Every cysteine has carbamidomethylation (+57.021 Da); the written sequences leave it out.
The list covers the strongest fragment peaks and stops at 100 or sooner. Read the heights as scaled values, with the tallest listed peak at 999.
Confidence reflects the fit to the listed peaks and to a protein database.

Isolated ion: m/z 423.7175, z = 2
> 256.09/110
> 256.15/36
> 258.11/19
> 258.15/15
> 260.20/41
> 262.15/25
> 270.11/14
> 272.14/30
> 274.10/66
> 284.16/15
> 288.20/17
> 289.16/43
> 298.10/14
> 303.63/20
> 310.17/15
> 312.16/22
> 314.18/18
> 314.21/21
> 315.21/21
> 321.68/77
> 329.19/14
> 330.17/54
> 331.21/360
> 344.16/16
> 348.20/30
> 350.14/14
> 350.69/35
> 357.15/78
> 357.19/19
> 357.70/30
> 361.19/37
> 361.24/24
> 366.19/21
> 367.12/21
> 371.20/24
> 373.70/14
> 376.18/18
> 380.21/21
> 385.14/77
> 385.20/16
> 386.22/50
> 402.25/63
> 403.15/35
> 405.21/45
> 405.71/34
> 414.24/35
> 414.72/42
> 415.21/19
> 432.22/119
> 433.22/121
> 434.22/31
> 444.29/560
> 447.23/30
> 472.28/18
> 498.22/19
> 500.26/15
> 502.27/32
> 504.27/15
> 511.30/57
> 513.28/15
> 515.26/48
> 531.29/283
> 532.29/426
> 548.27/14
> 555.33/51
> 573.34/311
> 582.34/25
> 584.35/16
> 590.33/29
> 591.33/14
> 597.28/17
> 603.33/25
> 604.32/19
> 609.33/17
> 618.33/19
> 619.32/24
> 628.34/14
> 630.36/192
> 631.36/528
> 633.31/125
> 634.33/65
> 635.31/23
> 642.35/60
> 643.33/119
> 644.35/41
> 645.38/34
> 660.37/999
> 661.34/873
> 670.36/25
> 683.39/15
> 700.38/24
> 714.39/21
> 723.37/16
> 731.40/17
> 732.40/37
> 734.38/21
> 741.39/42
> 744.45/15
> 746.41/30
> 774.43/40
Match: DASELVGR
Estimated confidence: near certain
Modified residues: none
Calculated monoisotopic mass: 845.4243 Da
Error: -4.5 ppm
Explained intensity: 38%
Backbone bonds with an ion: 5 of 7
Residues whose order the peaks leave open: V6-R8
Fragment annotation: 256.09 b3-H2O, 274.10 b3, 312.16 int(SEL-H2O), 321.68 y6-H2O²⁺, 330.17 int(SEL), 331.21 y3, 385.14 b4-H2O, 403.15 b4, 414.72 prec-H2O²⁺, 415.21 prec-NH3²⁺, 444.29 y4, 498.22 b5-H2O, 555.33 y5-H2O, 573.34 y5, 597.28 b6-H2O, 642.35 y6-H2O, 660.37 y6, 731.40 y7
Likely co-fragmented peptide: TLVVAGER/2 at m/z 422.75, with 361.19 y3, 432.22 y4, 531.29 y5, 630.36 y6

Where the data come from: The sample is from Myxococcus xanthus. Proteolysis: trypsin. The instrument in this experiment was Orbitrap Exploris 480; ions were fragmented by HCD.